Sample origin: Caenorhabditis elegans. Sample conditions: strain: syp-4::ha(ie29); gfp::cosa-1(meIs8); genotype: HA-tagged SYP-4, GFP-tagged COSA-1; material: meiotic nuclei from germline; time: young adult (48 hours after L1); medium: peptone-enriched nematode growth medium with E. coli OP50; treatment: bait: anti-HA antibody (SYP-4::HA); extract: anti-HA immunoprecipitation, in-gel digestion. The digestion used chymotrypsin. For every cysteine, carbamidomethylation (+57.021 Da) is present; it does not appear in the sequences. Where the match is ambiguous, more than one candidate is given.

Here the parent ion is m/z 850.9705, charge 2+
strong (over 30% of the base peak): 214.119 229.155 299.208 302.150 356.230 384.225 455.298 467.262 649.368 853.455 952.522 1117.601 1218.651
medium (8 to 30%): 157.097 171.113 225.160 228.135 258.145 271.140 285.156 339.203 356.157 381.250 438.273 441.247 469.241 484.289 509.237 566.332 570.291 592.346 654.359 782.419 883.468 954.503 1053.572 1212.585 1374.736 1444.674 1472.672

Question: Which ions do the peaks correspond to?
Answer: b2 at 157.097, b3 at 214.119, int. GGL at 228.135, int. GVT at 258.145, int. GNI at 285.156, int. IGK at 299.208, int. PSGN at 356.157, a5 at 356.230, b5 at 384.225, y10++ at 467.262, int. PSGNI at 469.241, b7-H2O at 566.332, y6 at 592.346, y7 at 649.368, y12 at 1117.601, y13 at 1218.651, y15 at 1374.736

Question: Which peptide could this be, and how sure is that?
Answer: VGGLGVTPSGNIGKGAAVF - near certain, 99%